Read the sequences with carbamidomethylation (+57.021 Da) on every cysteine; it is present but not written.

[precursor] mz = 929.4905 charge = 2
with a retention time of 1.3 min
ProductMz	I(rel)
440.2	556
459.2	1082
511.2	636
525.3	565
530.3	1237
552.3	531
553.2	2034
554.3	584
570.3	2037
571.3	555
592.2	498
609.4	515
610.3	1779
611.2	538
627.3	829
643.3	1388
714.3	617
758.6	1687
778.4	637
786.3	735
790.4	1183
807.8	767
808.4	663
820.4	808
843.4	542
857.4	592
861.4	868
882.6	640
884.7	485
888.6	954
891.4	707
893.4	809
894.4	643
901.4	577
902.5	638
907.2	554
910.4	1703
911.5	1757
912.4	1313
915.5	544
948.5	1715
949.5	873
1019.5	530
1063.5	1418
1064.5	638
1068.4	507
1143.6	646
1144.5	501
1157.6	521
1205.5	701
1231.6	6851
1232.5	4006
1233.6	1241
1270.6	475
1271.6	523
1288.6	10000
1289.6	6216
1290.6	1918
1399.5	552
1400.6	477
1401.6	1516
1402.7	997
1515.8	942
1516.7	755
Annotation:
  459.2 y4
  530.3 y5
  643.3 y6
  790.4 y7
  861.4 y8
  948.5 y9
  1063.5 y10
  1231.6 y12
  1288.6 y13
  1401.6 y14
  1515.8 y15
  758.6 y15++
  857.4 y17++
  570.3 b6
  627.3 b7
  910.4 b10
  1068.4 b12
  843.4 y8-H2O
  1270.6 y13-H2O
  1271.6 y13-NH3
  440.2 b5-NH3
  552.3 b6-H2O
  553.2 b6-NH3
  609.4 b7-H2O
  610.3 b7-NH3
  778.4 b9-NH3
  893.4 b10-NH3
  554.3 b6-NH3 isotope
  571.3 b6 isotope
  611.2 b7-NH3 isotope
  949.5 y9 isotope
  1064.5 y10 isotope
  1232.5 y12 isotope
  1289.6 y13 isotope
  1402.7 y14 isotope
  1516.7 y15 isotope
Proposed sequence: SGVVNLGPADSAFLANVAR (prob. 99%)
PTMs: none
Calculated monoisotopic mass: 1856.9745 Da
Matched intensity: 74%
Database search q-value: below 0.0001

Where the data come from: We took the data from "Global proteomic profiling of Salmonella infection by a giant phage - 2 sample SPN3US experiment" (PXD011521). The study profiles the proteome of Salmonella enterica serovar Typhimurium cells infected with the giant phage SPN3US. It compares them with an uninfected culture at 20 minutes post infection. Each sample's gel lane was cut into six slices that were analysed separately. The sample was digested using trypsin. Which instrument? LTQ Orbitrap Velos. MS2 resolution: low (0.5 m/z tolerance).